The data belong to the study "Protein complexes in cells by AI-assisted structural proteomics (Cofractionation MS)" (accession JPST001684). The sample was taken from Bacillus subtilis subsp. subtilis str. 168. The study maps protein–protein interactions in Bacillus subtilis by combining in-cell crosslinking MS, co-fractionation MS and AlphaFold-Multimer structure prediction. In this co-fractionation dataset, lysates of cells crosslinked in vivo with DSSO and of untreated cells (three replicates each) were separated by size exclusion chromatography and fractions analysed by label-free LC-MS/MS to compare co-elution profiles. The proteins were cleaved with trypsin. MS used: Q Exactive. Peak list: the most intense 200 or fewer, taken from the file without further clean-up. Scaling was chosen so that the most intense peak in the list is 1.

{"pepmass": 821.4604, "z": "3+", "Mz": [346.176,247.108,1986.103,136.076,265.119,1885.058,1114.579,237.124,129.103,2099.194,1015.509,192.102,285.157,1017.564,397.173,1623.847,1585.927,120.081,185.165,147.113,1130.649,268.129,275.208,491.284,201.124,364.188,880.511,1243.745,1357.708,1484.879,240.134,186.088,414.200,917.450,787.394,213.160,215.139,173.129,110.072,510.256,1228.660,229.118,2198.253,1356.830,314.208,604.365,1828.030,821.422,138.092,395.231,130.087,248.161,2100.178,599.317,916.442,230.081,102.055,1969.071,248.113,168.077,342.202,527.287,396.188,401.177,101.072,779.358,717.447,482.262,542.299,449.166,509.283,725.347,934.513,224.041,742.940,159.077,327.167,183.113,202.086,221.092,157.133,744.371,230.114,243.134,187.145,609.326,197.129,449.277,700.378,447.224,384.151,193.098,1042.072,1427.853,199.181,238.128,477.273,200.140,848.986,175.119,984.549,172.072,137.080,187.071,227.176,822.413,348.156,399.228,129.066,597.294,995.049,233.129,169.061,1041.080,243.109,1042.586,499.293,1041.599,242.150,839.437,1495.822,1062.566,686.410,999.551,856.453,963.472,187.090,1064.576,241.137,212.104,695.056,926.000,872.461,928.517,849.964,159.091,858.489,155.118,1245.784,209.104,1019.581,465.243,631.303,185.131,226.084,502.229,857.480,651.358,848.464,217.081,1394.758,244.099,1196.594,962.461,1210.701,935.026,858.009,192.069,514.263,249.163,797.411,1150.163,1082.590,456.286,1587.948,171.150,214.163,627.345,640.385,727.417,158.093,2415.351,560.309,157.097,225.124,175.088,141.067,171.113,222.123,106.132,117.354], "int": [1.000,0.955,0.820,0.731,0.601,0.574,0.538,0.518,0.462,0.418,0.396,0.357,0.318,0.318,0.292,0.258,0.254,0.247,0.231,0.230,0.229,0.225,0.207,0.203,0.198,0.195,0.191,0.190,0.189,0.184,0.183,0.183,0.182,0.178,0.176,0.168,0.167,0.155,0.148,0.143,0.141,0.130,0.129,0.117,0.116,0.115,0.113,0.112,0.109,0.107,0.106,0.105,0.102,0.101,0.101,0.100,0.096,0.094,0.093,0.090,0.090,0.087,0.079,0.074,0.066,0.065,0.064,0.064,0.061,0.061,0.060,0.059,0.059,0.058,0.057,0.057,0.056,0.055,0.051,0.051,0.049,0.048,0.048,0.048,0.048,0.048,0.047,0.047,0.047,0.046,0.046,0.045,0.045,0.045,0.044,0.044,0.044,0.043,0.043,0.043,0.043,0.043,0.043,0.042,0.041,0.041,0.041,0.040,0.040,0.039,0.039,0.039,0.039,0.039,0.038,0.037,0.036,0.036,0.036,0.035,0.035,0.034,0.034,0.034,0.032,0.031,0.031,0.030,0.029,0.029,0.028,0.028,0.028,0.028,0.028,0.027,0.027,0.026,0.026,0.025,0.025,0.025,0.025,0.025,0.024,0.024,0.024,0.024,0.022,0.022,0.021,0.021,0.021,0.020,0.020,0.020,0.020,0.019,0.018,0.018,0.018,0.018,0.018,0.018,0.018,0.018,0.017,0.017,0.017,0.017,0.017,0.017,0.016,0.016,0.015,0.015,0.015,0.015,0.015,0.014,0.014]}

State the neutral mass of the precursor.
Evaluating 3 × (m/z − 1.00728) gives 2461.359 Da.

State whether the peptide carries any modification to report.
Modifications to report: none.

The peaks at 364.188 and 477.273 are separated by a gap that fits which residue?
Spacing 113.085 -> leucine or isoleucine (L/I), residue mass 113.084.

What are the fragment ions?
y1 +K	147.11
y2 +K	275.21
y4 +SE	491.28
y5 +L	604.37
y6 +L	717.45
y7 +Y	880.51
y8 +H	1017.56
y8^2+	509.28
y9 +L	1130.65
y10 +L	1243.75
y11 +L	1356.83
y12 +A	1427.85
y13 +G	1484.88
y13^2+	742.94
y14 +T	1585.93
y16 +NQ	1828.03
y17 +G	1885.06
y18 +T	1986.10
y19 +L	2099.19
y20 +V	2198.25
y21^2+ +T	1150.16
b2 +YT	265.12
b3 +V	364.19
b4 +L	477.27
y1-18	129.10
y1-17	130.09
y8-18	999.55
y15-17^2+	848.99
y17-17^2+	934.51
y18-17	1969.07
y18-18^2+	984.55
y19-18^2+	1041.08
y19-17^2+	1041.60
b2-18	247.11
b3-18	346.18
b5-18	560.31
a2	237.12
a4	449.28
GA internal	129.07
TG-18 internal	141.07
TG internal	159.08
GN internal	172.07
TV-28 internal	173.13
TV-18 internal	183.11
VL-28 internal	185.17
LT-28 internal	187.15
LT-18 internal	197.13
LL-28 internal	199.18
TV internal	201.12
QT-18 internal	212.10
VL internal	213.16
LT internal	215.14
SE internal	217.08
LL internal	227.18
QT internal	230.11
GAL internal	242.15
NQ internal	243.11
TVL internal	314.21
TGNQ internal	401.18
Imm-Q	101.07
Imm-E	102.06
Imm-H	110.07
Imm-Y	136.08
Imm-Y M+1	137.08
VL internal M+1	214.16
a2 M+1	238.13
b2-18 M+1	248.11

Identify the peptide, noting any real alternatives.
YTVLTGNQTGALLLHYLLSEKK (confidence 99%)

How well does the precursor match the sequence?
Computed m/z 821.4600, giving +0.5 ppm error.

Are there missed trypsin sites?
Count: 1. Location: after K21.

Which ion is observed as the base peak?
Ion b3-18 is the peak at m/z 346.176: the first 3 residues (YTV), charge 1+ after loss of water.